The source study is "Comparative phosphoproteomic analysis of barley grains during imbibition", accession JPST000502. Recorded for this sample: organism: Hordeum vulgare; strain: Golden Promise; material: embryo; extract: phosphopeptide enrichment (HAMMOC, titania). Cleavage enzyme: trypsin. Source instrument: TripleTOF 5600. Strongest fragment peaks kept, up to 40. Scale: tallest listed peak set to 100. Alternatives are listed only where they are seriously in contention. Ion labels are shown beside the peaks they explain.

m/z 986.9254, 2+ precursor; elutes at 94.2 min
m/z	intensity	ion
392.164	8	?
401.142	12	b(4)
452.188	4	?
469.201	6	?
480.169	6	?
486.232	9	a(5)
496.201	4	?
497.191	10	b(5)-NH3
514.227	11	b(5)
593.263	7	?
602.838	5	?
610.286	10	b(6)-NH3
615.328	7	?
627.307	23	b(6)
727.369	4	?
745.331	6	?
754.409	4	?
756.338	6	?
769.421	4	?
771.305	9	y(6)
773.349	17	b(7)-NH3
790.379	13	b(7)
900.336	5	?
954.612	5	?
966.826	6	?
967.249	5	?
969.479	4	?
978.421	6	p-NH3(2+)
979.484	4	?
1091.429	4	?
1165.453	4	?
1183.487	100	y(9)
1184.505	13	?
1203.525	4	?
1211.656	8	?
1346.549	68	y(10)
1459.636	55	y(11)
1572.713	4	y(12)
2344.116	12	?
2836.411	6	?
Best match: DNNGIIYPWETYDGC(+57.02)R
How sure: good
Close rivals: none
Chemical formula: C86H121N23O29S
Theoretical neutral mass: 1971.8421 Da
Precursor error: -3.0 ppm
Matched intensity: 70%
Bond coverage: 5 of 15
Stretches of unproven order: D1-G4, P8-E10, T11-R16